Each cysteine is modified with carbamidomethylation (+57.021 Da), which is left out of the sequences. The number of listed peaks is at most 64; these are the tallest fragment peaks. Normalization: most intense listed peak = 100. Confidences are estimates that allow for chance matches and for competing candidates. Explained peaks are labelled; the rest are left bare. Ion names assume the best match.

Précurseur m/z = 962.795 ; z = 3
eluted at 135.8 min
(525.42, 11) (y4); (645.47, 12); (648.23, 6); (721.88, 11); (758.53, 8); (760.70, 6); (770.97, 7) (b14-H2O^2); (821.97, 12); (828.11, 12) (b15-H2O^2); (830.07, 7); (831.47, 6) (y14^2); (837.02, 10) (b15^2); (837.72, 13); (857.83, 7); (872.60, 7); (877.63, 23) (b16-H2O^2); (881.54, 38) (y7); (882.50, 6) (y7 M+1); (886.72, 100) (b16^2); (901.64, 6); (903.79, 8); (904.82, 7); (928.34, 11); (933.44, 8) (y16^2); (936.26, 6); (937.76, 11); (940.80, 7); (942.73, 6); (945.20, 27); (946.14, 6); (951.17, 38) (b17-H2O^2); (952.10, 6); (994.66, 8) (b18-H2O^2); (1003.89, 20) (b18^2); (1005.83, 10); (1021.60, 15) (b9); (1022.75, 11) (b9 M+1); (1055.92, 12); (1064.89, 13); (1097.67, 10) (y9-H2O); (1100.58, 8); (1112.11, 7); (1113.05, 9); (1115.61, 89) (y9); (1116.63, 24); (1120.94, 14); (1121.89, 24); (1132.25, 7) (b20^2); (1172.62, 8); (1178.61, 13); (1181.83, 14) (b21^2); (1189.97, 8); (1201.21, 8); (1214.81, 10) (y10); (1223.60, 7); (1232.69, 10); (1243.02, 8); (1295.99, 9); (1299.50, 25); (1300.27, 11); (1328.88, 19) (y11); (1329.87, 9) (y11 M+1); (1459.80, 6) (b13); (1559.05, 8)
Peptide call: LIEDAINHDGFSFVNVFSPCVTYNK
P(correct): 0.99
Modified residues: only the fixed ones | Formula: C131H192N32O40S | Backbone bonds with an ion: 9 of 24 | Taxon: Staphylococcus aureus

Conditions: Species of origin: Staphylococcus aureus subsp. aureus str. Newman. Recorded for this sample: strain: Newman; material: cells; medium: chemically defined medium without methionine; treatment: methionine addition after methionine deprivation; dose: 10 mM methionine; time: 60 min after methionine addition; method: Orbitrap Elite, label-free. The protease used was trypsin. Precursors were fragmented using CID. Fragment tolerance: 0.5 m/z.